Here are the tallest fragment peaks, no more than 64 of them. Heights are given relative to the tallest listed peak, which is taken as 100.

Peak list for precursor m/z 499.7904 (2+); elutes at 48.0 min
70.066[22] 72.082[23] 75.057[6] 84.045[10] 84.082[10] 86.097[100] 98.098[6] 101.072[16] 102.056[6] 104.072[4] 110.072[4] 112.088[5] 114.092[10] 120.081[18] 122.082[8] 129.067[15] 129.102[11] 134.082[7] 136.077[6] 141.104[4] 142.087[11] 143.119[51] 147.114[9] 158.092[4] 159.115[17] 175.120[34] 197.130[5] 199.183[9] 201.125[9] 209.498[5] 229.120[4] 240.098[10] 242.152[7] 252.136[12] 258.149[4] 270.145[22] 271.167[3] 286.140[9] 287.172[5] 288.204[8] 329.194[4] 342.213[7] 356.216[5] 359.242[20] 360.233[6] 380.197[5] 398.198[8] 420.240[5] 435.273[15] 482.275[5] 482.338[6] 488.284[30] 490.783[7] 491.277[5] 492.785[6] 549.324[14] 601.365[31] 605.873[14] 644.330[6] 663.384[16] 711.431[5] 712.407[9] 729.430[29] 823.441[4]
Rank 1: (+27.99)-LQQLEALR
Posterior probability: 90%
Modifications: formylation on the N-terminus | Molecular formula: C43H75N13O14 | Error: +10.6 ppm | Share of listed intensity explained: 50% | Backbone bonds with an ion: 7 of 7 | From protein: Aldehyde dehydrogenase family 3 member A2 (ALDH3A2, P51648) | Residues: 24-31 | Protein's organism: Homo sapiens | Order taken from the database: none
Peak annotations:
175.120: y1+
288.204: y2+
359.242: y3+
488.284: y4+
601.365: y5+
729.430: y6+
142.087: b1+
270.145: b2+
158.092: y1-NH3+
342.213: y3-NH3+
712.407: y6-NH3+
356.216: y6-H2O++
420.240: y7-H2O++
252.136: b2-H2O+
380.197: b3-H2O+
114.092: a1+
242.152: a2+
490.783: precursor-H2O++
491.277: precursor-NH3++
84.045: imm. E-H2O
86.097: imm. L/I
101.072: imm. Q
102.056: imm. E
112.088: imm. R-NH3

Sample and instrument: This sample is of Homo sapiens origin. Sample conditions: material: kidney biopsy, formalin-fixed paraffin-embedded; clinical group: focal segmental glomerulosclerosis (children). For digestion, trypsin was used. Mass spectrometer: Q Exactive HF. Fragmentation method: HCD.